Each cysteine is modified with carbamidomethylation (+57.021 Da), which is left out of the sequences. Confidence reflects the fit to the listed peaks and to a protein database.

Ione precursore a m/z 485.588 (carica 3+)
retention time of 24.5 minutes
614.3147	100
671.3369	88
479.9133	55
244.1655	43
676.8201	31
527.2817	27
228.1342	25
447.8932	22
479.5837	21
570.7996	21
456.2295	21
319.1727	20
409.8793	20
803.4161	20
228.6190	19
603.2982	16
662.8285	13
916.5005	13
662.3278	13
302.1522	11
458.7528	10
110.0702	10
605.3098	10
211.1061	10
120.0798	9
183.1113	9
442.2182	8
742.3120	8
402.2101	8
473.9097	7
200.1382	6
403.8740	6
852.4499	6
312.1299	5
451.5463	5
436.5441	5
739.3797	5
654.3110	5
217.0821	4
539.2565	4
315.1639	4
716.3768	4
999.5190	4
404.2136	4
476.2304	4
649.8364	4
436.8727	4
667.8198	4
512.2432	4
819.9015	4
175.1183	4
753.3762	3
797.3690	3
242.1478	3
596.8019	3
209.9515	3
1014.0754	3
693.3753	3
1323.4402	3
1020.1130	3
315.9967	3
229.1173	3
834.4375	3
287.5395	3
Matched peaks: immonium H (110.07), immonium F (120.08), y1+ (175.12), a2+ (200.14), b2-NH3+ (211.11), b2+ (228.13), y4++ (228.62), y5++ (302.15), int. SSH (312.13), b3+ (315.16), y3+ (319.17), y7++ (402.21), y11+++ (409.88), y12+++ (447.89), y4+ (456.23), y8++ (458.75), prec-H2O+++ (479.58), prec-NH3+++ (479.91), y9++ (527.28), b5+ (539.26), y10++ (570.80), y5+ (603.30), y11-H2O++ (605.31), y11++ (614.31), y12-H2O++ (662.33), y12-NH3++ (662.83), y12++ (671.34), y6+ (716.38), b7+ (739.38), y7+ (803.42), b8-H2O+ (834.44), b8+ (852.45), y8+ (916.50), b9+ (999.52)
Candidates, best first:
1. LNSSHLSLFHGSR - 99%
Explained intensity: 76%; Backbone bonds with an ion: 11 of 12; Measured neutral mass: 1453.742 Da

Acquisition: The sample: run type: standard. Precursors were fragmented using HCD. Sample: chemically synthesised peptides.